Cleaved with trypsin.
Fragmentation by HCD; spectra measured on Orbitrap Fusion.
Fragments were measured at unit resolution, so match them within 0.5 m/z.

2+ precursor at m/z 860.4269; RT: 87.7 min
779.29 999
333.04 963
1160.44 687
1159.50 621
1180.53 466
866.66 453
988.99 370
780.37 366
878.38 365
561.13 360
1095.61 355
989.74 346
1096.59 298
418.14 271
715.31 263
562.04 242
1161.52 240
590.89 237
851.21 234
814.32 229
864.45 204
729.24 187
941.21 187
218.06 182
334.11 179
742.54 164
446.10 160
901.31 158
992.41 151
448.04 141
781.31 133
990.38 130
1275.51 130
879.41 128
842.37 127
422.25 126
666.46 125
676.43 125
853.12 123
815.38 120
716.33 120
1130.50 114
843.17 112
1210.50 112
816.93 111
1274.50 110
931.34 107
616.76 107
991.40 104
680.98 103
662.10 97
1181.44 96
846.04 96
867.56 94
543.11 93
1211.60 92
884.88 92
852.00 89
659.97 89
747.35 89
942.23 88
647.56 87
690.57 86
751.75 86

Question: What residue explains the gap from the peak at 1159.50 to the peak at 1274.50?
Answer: The gap equals 115.00 and corresponds to aspartate (D), which has a residue mass of 115.03.

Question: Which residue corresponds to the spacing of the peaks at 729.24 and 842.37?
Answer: The spacing of 113.13 matches leucine or isoleucine (L/I), whose residue mass is 113.08.

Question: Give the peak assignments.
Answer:
422.25	y3+ +M[Oxidation]QK
779.29	y6+ +PFL
878.38	y7+ +V
1159.50	y10+ +PAI
1274.50	y11+ +D
218.06	b2+ +C[Carbamidomethyl]G
333.04	b3+ +D
446.10	b4+ +I
561.13	b5+ +D
729.24	b7+ +PA
842.37	b8+ +I
543.11	b5-H2O+
418.14	a4+
814.32	a8+
851.21	precursor-H2O++
780.37	y6+ iso1
879.41	y7+ iso1

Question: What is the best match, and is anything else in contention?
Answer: C[Carbamidomethyl]GDIDPAIVPFLM[Oxidation]QK
Posterior probability: 0.99